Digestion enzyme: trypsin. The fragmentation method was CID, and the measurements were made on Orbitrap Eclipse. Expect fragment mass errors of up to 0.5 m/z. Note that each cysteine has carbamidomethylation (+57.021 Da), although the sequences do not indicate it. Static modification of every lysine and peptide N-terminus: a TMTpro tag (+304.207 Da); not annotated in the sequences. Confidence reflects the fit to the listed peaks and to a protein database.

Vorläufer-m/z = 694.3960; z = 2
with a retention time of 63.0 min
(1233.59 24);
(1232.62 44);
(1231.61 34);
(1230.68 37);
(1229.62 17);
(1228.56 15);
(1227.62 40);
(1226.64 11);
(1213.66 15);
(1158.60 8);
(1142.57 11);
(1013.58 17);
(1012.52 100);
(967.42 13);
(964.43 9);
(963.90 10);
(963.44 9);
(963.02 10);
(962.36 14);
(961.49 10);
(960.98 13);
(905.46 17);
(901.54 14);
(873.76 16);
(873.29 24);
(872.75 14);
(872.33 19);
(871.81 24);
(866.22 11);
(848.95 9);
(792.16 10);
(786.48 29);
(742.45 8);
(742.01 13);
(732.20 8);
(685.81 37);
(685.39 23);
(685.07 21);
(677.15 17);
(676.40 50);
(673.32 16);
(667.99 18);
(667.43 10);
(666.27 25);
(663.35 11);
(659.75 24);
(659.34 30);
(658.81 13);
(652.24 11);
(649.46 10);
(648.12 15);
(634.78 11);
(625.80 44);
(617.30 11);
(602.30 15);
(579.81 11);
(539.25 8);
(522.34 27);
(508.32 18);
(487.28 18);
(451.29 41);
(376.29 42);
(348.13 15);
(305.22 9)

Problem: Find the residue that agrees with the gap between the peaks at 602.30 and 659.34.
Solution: A difference of 57.04 is observed; it matches glycine (G), residue mass 57.02.

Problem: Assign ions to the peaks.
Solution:
  376.29 b1
  487.28 y4
  602.30 b3
  659.34 b4
  685.81 p-H2O²⁺
  786.48 y7
  901.54 b6
  1012.52 y9
  1013.58 y9 M+1
  1213.66 b9

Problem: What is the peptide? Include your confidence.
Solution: APEGLENVVR (confidence 95%)